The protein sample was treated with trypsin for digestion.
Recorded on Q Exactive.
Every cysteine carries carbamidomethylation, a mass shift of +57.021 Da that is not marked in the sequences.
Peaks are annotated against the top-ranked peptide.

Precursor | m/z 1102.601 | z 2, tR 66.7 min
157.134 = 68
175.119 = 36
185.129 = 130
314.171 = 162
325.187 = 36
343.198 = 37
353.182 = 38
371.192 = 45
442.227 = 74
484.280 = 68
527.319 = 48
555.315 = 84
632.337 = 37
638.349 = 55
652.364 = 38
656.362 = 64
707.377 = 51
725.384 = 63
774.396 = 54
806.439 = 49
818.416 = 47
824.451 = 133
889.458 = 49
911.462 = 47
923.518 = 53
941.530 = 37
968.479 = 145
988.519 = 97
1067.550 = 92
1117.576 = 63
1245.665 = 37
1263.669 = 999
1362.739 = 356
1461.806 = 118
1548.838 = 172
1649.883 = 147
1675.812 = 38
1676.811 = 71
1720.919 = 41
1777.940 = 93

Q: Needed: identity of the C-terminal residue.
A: That is lysine (K).

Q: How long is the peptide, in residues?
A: 22 amino acid residues.

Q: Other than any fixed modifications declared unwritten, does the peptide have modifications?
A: No modifications to list.

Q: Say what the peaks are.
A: y7+ 774.396; y8+ 911.462; y9+ 968.479; y10+ 1067.550; y12+ 1263.669; y12++ 632.337; y13+ 1362.739; y14+ 1461.806; y15+ 1548.838; y16+ 1649.883; y17+ 1720.919; y18+ 1777.940; b2+ 185.129; b3+ 314.171; b5+ 484.280; b6+ 555.315; b7+ 656.362; b10+ 941.530; y12-H2O+ 1245.665; b7-H2O+ 638.349; b8-H2O+ 725.384; b9-H2O+ 824.451; b10-H2O+ 923.518; b17-H2O++ 806.439; a2+ 157.134; a6+ 527.319; internal LGAT 343.198; internal ELGA 371.192

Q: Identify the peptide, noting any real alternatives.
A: ALELGATSVVPVVGHQAEAVEK, probability 99%

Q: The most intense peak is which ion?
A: The ion observed at m/z 1263.669 is y12+. It represents the last 12 residues (PVVGHQAEAVEK), charge 1+.